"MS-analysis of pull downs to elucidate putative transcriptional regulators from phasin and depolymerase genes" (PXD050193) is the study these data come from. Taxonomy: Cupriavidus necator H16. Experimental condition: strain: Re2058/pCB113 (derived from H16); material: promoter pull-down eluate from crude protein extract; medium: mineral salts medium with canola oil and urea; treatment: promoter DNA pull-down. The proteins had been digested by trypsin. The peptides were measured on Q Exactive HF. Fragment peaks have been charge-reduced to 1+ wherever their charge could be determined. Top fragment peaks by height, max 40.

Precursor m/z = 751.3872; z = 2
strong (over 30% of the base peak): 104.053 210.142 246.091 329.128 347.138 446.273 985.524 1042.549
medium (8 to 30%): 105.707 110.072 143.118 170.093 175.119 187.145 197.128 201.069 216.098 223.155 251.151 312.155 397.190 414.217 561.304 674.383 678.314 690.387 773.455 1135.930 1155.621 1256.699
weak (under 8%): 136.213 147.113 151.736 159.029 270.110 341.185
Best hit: MNTIGPDVIDGLTR (high)
Calculated mass: 1500.7606 Da; Error: -0.5 ppm; Share of listed intensity explained: 69%; Bond coverage: 9 of 13; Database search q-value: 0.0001; Source protein: 3-hydroxyacyl-CoA dehydrogenase/enoyl-CoA hydratase family protein (H16_A0461, Q0KEG0); Position in protein: 504-517; Taxon: Cupriavidus necator; Neutral mass: 1500.760 Da
Explained peaks: 1042.549 [y10] | 246.091 [b2] | 446.273 [y4] | 347.138 [b3] | 329.128 [b3-H2O] | 104.053 [immonium M] | 985.524 [y9] | 773.455 [y7] | 1155.621 [y11] | 175.119 [y1] | 216.098 [internal NT] | 674.383 [y6] | 312.155 [internal PDV] | 561.304 [y5] | 1256.699 [y12] | 270.110 [internal GPD]